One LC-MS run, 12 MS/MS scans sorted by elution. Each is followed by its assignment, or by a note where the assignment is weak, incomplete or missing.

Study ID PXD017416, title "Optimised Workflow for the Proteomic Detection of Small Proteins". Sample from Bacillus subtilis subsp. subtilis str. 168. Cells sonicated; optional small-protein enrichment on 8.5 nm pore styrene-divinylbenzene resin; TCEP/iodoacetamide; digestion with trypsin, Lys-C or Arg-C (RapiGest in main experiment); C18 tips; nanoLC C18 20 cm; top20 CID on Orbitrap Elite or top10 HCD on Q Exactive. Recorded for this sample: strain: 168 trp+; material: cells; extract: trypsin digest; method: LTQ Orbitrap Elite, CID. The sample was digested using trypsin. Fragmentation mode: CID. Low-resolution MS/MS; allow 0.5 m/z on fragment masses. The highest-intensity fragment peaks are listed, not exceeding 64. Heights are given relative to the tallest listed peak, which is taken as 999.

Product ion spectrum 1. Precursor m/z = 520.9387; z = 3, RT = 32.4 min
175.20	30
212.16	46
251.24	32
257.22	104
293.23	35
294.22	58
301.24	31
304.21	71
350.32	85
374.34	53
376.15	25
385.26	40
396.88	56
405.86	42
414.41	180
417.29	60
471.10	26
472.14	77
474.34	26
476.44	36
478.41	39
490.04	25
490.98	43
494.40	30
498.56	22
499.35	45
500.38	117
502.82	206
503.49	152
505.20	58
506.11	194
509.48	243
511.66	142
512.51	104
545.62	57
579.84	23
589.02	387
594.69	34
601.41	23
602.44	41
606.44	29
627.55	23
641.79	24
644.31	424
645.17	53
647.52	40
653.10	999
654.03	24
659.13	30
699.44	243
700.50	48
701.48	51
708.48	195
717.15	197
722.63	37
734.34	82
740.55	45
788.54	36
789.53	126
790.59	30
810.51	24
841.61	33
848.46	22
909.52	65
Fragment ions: b2 or y2-H2O = 257.22; y6^2 = 350.32; y3 = 374.34; b3 = 385.26; y7^2 = 414.41; y4 = 503.49; y10^2 = 589.02; y5 = 602.44; b11^2 = 644.31; y11^2 = 653.10; y6 = 699.44; y6 13C = 700.50; y12^2 = 717.15; b6 = 734.34
Best candidate: [Carbamidomethyl]-AQQSFDKPVEVQK
Reliability: 0.70

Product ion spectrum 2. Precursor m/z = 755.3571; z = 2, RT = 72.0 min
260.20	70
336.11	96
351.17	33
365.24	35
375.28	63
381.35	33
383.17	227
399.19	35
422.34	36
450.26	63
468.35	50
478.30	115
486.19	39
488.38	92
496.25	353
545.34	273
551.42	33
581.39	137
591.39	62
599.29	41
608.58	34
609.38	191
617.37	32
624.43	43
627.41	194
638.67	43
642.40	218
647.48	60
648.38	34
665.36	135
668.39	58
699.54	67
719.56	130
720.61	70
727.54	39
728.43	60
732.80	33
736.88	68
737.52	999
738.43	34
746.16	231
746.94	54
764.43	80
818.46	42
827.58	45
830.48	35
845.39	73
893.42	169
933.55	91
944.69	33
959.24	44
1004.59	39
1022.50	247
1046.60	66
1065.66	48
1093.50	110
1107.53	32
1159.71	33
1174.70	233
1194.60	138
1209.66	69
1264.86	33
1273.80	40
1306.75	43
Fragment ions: none
Best candidate: not identified

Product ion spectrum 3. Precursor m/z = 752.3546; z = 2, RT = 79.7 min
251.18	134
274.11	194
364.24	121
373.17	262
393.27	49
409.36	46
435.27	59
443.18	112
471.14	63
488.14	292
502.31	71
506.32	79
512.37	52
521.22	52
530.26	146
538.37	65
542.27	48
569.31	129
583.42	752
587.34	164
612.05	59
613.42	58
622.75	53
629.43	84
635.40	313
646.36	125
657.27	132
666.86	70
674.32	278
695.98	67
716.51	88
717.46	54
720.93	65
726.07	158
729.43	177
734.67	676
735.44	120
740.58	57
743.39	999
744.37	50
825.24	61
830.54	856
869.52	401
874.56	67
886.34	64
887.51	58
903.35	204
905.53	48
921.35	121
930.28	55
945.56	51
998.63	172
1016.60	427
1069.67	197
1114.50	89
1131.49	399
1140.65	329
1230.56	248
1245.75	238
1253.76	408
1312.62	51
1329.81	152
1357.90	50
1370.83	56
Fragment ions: y2 = 274.11; b3 or y3 = 373.17; b4-NH3 = 471.14; b4 = 488.14; y5 = 583.42; a5 = 646.36; b5-NH3 = 657.27; b5 = 674.32; y7 = 830.54; b7-H2O = 903.35; b7 = 921.35; y8-H2O = 998.63; y8 = 1016.60; b9-NH3 or y9-NH3 = 1114.50; y9 or b9 = 1131.49; b10 = 1230.56; y10 = 1245.75; b11-NH3 = 1312.62; b11 = 1329.81
Best candidate: [Carbamidomethyl]-SNNDWSC[Carbamidomethyl]PIVVR
Reliability: 0.60

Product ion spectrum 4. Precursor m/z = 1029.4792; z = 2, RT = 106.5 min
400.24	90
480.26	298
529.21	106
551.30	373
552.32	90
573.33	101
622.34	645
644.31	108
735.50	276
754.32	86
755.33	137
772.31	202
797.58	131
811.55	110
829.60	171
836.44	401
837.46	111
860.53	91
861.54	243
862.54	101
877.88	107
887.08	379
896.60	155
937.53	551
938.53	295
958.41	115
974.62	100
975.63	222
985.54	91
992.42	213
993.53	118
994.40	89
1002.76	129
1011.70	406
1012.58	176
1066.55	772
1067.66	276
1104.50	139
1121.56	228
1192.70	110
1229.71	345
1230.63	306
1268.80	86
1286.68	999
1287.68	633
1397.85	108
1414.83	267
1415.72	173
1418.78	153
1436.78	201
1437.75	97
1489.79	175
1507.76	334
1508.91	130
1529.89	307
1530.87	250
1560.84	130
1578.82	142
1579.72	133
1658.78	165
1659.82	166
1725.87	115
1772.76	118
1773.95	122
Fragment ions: b3 = 400.24; y3 = 480.26; b4 = 529.21; y4 = 551.30; y4 13C = 552.32; y5 = 622.34; b5 = 644.31; y6 = 735.50; b6-H2O = 754.32; b6-NH3 = 755.33; b6 = 772.31; y7 = 836.44; y7 13C = 837.46; y15^2 = 887.08; y8 = 937.53; y8 13C = 938.53; b8 = 992.42; b8 13C = 993.53; y9 = 1066.55; y9 13C = 1067.66; b9-NH3 = 1104.50; b9 = 1121.56; y10 = 1229.71; y10 13C = 1230.63; y11 = 1286.68; y11 13C = 1287.68; y12 = 1414.83; y12 13C = 1415.72; b12 = 1436.78; b12 13C = 1437.75; b13-H2O = 1489.79; b13 = 1507.76; b13 13C = 1508.91; y13 = 1529.89; y13 13C = 1530.87; b14 = 1578.82; b14 13C = 1579.72; y14 = 1658.78; y14 13C = 1659.82; b15 = 1725.87; y15 = 1772.76; y15 13C = 1773.95
Best candidate: VWNEDQGYETTLAAFE[Carbamidomethyl]K
Reliability: 0.70
Close rivals: VWNEDQGYETTLAAFEK[Carbamidomethyl] - 0.05
The site of the modification is ambiguous.

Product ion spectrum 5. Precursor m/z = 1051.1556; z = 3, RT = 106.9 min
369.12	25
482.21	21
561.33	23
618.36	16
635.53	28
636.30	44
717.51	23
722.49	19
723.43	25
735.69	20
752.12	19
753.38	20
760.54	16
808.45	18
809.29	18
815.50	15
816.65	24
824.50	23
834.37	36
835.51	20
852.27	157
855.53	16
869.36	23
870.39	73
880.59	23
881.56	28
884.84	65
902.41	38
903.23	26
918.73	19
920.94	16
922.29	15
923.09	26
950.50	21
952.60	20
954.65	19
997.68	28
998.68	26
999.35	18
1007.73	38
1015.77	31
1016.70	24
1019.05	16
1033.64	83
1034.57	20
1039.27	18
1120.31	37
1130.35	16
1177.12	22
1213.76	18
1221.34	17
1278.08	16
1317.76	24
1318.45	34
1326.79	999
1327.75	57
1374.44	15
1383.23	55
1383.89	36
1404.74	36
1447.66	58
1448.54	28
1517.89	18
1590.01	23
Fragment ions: b3-H2O = 369.12; b4-H2O = 482.21; y7-NH3 = 824.50; y15^2 = 852.27; y24^3 = 884.84; b17^2 = 923.09; y17^2 = 952.60; y21^2 = 1177.12; y24^2 = 1326.79; y25^2 = 1383.23; y12 = 1404.74; y26^2 = 1447.66
Best candidate: EQELPDSNFSTVTSPN[Deamidated]PEEHAAFEYAIK
Reliability: 0.60
Close rivals: EQELPDSN[Deamidated]FSTVTSPNPEEHAAFEYAIK - 0.20
The site of the modification is ambiguous.

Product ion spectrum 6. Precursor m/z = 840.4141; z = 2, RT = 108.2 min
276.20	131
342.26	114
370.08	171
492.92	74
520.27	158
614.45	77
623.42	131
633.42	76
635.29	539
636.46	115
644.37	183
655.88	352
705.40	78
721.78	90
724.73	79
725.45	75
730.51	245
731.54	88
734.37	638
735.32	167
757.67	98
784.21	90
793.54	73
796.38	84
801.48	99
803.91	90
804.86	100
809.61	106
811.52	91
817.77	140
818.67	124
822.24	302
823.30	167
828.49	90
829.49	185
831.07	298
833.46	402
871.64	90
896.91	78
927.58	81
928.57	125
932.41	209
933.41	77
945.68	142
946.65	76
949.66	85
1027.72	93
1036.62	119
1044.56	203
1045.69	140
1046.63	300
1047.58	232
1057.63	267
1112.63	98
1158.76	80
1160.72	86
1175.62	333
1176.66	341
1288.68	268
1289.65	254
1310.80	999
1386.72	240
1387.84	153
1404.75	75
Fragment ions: y2 = 276.20; y4 = 520.27; b6 = 633.42; y5 = 635.29; y5 13C = 636.46; y6 = 734.37; y6 13C = 735.32; b8-H2O = 828.49; b8-NH3 = 829.49; precursor-H2O^2 = 831.07; y7 = 833.46; b9-H2O = 927.58; b9-NH3 = 928.57; y8 = 932.41; y8 13C = 933.41; b9 = 945.68; b9 13C = 946.65; b10 = 1044.56; b10 13C = 1045.69; y9 = 1046.63; y9 13C = 1047.58; y10 = 1175.62; y11 or b12 = 1288.68; b13-NH3 = 1386.72
Best candidate: FGSVLENVVVDEDTR selected as M+1
Reliability: 0.45
Close rivals: FGSVLEN[Deamidated]VVVDEDTR - 0.40
The 1 Da shift has two readings: isotope or deamidation.

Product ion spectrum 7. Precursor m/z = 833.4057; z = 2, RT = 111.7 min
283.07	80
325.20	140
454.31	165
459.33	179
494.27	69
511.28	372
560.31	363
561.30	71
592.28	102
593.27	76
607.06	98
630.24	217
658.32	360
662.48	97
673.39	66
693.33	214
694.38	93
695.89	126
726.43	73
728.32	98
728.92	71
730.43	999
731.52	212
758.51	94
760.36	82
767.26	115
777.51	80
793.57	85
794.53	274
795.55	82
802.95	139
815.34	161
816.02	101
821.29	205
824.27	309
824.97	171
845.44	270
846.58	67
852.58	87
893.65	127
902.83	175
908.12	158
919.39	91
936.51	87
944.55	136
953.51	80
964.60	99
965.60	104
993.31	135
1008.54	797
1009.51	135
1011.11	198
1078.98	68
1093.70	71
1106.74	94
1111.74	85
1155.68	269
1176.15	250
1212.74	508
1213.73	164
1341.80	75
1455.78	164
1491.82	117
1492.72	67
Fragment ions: b3 = 325.20; b4 = 454.31; y3 = 459.33; b5-NH3 = 494.27; b5 = 511.28; y4 = 560.31; y4 13C = 561.30; y10^2 = 607.06; b6 = 658.32; y11-H2O^2 = 662.48; y5 = 673.39; y12^2 = 728.32; y6 = 730.43; y6 13C = 731.52; b7 = 821.29; precursor-H2O^2 = 824.27; y7 = 845.44; y7 13C = 846.58; b8-NH3 = 919.39; b8 = 936.51; b9 = 993.31; y8 = 1008.54; y8 13C = 1009.51; y9 = 1155.68; y10 = 1212.74; y10 13C = 1213.73; y11 = 1341.80; y12 = 1455.78; b13 = 1491.82; b13 13C = 1492.72
Best candidate: [Delta:H(2)C(2)]-LANEGFYDGLTFHR
Reliability: 0.90
Calculated monoisotopic mass: 1664.7947 Da
Backbone bonds with an ion: 11 of 13

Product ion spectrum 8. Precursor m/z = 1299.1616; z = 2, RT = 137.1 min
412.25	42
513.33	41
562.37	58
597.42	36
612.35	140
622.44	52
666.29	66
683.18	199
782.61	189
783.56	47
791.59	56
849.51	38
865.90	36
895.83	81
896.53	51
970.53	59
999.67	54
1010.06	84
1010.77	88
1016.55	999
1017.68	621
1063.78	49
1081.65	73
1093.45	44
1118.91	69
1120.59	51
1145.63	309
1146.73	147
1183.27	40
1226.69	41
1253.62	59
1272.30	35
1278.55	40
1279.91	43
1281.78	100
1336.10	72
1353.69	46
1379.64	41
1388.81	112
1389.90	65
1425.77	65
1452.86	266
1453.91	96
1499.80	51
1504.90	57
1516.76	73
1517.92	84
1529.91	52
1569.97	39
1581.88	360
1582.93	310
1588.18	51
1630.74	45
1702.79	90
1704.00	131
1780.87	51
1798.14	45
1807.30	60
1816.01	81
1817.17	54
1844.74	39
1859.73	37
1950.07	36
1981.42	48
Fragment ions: b5 = 513.33; b6 = 612.35; b7 = 683.18; b8 = 782.61; b8 13C = 783.56; y6 = 791.59; b9 = 895.83; y8-NH3 = 999.67; b10 = 1010.77; y8 = 1016.55; y8 13C = 1017.68; b11-H2O = 1063.78; b11 = 1081.65; y9 = 1145.63; y9 13C = 1146.73; y10-H2O = 1226.69; b13-NH3 = 1279.91; b14 = 1353.69; y12 = 1388.81; y12 13C = 1389.90; b15 = 1452.86; b15 13C = 1453.91; y13-NH3 = 1499.80; y13 = 1516.76; y13 13C = 1517.92; y14-H2O = 1569.97; b16 = 1581.88; b16 13C = 1582.93; y15 = 1702.79; y16 = 1816.01; y16 13C = 1817.17
Best candidate: [Carbamidomethyl]-VLDGAVAVLDAQSGVEPQTETVWR
Reliability: 0.75

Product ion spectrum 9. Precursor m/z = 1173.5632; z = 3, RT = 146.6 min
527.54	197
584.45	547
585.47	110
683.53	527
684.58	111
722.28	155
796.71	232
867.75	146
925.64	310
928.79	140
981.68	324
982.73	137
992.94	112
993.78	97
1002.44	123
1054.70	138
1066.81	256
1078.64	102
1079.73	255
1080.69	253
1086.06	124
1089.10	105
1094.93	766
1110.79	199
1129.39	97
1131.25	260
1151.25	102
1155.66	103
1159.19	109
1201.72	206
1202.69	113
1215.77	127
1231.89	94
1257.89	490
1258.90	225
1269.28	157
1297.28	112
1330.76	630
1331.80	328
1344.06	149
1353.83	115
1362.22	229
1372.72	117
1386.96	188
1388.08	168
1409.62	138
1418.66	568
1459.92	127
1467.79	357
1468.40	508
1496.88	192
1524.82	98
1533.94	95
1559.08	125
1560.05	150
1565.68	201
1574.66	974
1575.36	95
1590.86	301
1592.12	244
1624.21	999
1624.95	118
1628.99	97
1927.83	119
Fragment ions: y5 = 527.54; y6 = 584.45; y6 13C = 585.47; y7 = 683.53; y7 13C = 684.58; y8 = 796.71; y9 = 867.75; b8 = 925.64; y10 = 981.68; y10 13C = 982.73; b9 = 1054.70; y21^2 = 1094.93; y11 = 1110.79; b10 = 1201.72; b10 13C = 1202.69; y12 = 1257.89; y12 13C = 1258.90; b11 = 1330.76; b11 13C = 1331.80; b24^2 = 1362.22; y13 = 1386.96; y13 13C = 1388.08; b25^2 = 1418.66; b26^2 = 1468.40; y27^2 or b27^2 = 1496.88; b13-H2O = 1524.82; y14 = 1533.94; b29^2 = 1574.66; y15 = 1590.86; b30^2 = 1624.21
Best candidate: GQFGHVWIEFEPN[Deamidated]EEGAGFEFENAIVGGVVPR
Reliability: 0.75

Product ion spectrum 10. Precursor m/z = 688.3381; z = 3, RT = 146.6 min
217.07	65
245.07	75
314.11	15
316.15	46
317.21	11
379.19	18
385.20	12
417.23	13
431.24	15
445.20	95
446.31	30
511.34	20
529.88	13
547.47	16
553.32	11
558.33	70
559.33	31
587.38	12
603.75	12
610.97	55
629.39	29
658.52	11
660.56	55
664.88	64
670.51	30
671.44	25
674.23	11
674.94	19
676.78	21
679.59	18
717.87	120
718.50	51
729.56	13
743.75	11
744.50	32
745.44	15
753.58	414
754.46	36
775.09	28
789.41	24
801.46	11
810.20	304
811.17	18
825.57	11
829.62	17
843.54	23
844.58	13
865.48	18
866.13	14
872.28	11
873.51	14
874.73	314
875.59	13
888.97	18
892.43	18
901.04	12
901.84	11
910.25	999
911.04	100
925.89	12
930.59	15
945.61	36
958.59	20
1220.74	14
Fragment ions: a2 = 217.07; b2 = 245.07; b3 = 316.15; b4 = 445.20; b4 13C = 446.31; y5 = 511.34; b5 = 558.33; b5 13C = 559.33; y11^2 = 610.97; b6 = 629.39; y12^2 = 660.56; y13^2 = 717.87; y14^2 = 753.58; y15^2 = 810.20; b8 = 843.54; b8 13C = 844.58; y16^2 = 874.73; y17^2 = 910.25
Best candidate: [Delta:H(2)C(2)]-AFAELADVYVNDAFGAAHR
Reliability: 0.85
Calculated monoisotopic mass: 2061.9908 Da
Backbone bonds with an ion: 8 of 18

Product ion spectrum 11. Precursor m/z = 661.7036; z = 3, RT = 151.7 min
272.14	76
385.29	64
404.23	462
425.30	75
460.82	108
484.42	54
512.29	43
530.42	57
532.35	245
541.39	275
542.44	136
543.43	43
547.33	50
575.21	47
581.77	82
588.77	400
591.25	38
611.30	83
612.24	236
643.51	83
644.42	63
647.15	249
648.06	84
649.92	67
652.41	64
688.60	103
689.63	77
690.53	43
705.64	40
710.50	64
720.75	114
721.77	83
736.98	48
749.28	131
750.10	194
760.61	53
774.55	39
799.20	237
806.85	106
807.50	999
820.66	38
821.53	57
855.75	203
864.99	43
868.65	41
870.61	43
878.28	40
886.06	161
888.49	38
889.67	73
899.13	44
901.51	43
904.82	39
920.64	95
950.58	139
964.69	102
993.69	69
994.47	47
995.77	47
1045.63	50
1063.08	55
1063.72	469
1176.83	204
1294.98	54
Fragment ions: y8^2 = 404.23; y4 = 425.30; y9^2 = 460.82; b10^2 = 532.35; y11^2 = 581.77; b11^2 = 588.77; y7 = 710.50; y8 = 807.50; b8 = 821.53; b17^2 = 864.99; y17^2 = 886.06; y9 = 920.64; b9 = 950.58; b10-H2O = 1045.63; b10 = 1063.72; b11 = 1176.83
Best candidate: LVSFGAFVEILPGVEGLVH
Reliability: 0.90
Calculated monoisotopic mass: 1982.0877 Da
Backbone bonds with an ion: 8 of 18
Specificity: one end was not made by the enzyme

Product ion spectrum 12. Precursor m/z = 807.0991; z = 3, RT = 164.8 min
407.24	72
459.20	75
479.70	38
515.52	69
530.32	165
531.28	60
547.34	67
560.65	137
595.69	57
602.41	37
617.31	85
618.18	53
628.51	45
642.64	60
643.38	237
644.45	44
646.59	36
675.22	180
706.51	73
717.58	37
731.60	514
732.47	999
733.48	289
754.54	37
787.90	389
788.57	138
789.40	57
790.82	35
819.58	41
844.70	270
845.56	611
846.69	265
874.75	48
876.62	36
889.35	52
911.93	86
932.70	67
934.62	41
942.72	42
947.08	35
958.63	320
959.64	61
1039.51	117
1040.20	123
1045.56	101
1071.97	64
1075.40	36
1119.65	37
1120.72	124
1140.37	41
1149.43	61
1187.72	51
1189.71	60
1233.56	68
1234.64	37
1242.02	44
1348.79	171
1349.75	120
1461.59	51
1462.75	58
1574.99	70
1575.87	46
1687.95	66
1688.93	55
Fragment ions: y3 = 407.24; b4 = 459.20; b5 = 530.32; b5 13C = 531.28; b10^2 = 560.65; b11^2 or y5-H2O = 617.31; b6 = 643.38; b6 13C = 644.45; b12^2 = 675.22; b13^2 = 731.60; y6 = 732.47; y6 13C = 733.48; b14^2 = 787.90; b15^2 = 844.70; y7 = 845.56; y7 13C = 846.69; b8 = 934.62; b17^2 = 942.72; y8 = 958.63; y8 13C = 959.64; y18^2 = 1045.56; b10 = 1120.72; b11 = 1233.56; b11 13C = 1234.64; b12 = 1348.79; b12 13C = 1349.75; b14 = 1574.99; b14 13C = 1575.87; b15 = 1687.95; b15 13C = 1688.93
Best candidate: [Delta:H(2)C(2)]-FGVEALYQDALDILLPVEYPK
Reliability: 0.85
Calculated monoisotopic mass: 2418.2723 Da
Backbone bonds with an ion: 13 of 20